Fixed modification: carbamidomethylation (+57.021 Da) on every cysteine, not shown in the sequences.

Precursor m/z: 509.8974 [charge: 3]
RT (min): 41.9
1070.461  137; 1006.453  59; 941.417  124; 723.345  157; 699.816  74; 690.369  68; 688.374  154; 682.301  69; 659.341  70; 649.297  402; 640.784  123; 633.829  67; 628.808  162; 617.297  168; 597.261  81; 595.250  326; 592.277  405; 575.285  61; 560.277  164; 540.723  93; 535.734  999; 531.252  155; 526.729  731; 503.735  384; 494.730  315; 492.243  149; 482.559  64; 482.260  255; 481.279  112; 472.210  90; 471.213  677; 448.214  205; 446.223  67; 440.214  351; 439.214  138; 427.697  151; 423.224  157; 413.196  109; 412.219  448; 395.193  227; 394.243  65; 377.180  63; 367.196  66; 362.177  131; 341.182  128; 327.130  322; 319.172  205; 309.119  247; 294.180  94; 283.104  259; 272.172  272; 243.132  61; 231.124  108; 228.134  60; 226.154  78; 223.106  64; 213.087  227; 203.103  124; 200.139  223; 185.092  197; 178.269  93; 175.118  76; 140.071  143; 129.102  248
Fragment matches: y1 at 175.118 | y3 at 319.172 | y4 at 448.214 | y5 at 595.250 | y6 at 723.345 | y6++ at 362.177 | y7++ at 427.697 | y8 at 941.417 | y8++ at 471.213 | y9 at 1070.461 | y9++ at 535.734 | y10++ at 592.277 | y11++ at 649.297 | y12++ at 699.816 | y5-CH4SO at 531.252 | y8-CH4SO++ at 439.214 | y9-CH4SO++ at 503.735 | y9-H2O++ at 526.729 | y10-CH4SO++ at 560.277 | y11-CH4SO++ at 617.297 | y11-NH3++ at 640.784 | b2-H2O at 213.087 | b3-H2O at 327.130 | b4-H2O at 440.214 | a2 at 203.103 | internal-NI-CO at 200.139 | internal-NI at 228.134 | internal-IE at 243.132
What it could be:
- ETNIESMKM[Oxidation]EGSR - 99%
Monoisotopic mass: 1526.6705 Da; Precursor mass error: -0.1 ppm; Explained intensity: 59%; Cleavages seen: 11 of 12; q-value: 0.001; Source protein: DNA (cytosine-5)-methyltransferase 3A (DNMT3A, Q9Y6K1); Residues: 155-167; Protein's organism: Homo sapiens; Neutral mass: 1526.670 Da; Residues whose order the peaks leave open: G11-S12

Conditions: Sample species: Homo sapiens. Recorded for this sample: material: recombinant DNMT3A1 (1-427) in complex with H3Kc36me2 nucleosomes; treatment: EDC/sulfo-NHS cross-linking; extract: gel bands above DNMT3A1 1-427, tryptic digest. Proteins were digested with trypsin. The instrument in this experiment was Orbitrap Fusion Lumos.